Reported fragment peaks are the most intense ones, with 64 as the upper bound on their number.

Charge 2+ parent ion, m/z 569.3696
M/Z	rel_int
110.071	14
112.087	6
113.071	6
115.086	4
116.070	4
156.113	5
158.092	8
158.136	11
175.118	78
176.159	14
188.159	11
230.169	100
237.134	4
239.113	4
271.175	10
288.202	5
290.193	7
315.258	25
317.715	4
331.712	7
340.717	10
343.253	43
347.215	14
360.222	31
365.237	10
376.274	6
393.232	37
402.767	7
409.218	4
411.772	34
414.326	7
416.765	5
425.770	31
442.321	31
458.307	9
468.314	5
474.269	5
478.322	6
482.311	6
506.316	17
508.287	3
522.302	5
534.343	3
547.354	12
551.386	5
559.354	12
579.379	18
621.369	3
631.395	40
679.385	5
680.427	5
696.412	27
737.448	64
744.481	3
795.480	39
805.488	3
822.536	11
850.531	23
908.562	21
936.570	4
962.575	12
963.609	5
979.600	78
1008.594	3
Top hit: (+229.16)-LVHTGLIR
Confidence in the match: 0.99
Other possibilities: n/a
Mods: a TMT 6/10/11-plex tag on the N-terminus
Molecular formula: C49[13C]4H93N14[15N]O12
Monoisotopic mass: 1136.7233 Da
Precursor mass error: +1.2 ppm
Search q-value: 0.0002
Protein match: Uncharacterized protein (NEMVEDRAFT_v1g207973, A7S7G4)
Order not fixed by the main ion series: none
Ions assigned: 110.071 immonium H, 112.087 immonium R-NH3, 158.092 y1-NH3, 175.118 y1, 230.169 whole tag, 237.134 int VH, 239.113 int HT, 271.175 y2-NH3, 288.202 y2, 315.258 a1, 331.712 b4-H2O++, 340.717 b4++, 343.253 b1, 360.222 b5-H2O++, 409.218 int HTGL, 414.326 a2, 416.765 b6-H2O++, 425.770 b6++, 442.321 b2, 458.307 y4, 482.311 b7++, 551.386 a3, 559.354 y5, 579.379 b3, 679.385 y6-NH3, 680.427 b4, 696.412 y6, 737.448 b5, 795.480 y7, 822.536 a6, 850.531 b6, 963.609 b7

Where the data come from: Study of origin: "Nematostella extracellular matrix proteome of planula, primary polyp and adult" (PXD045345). The sample analysed here came from Nematostella vectensis. Conditions of this sample: material: decellularized mesoglea (extracellular matrix). The digestion used trypsin. Acquisition was done on Q Exactive.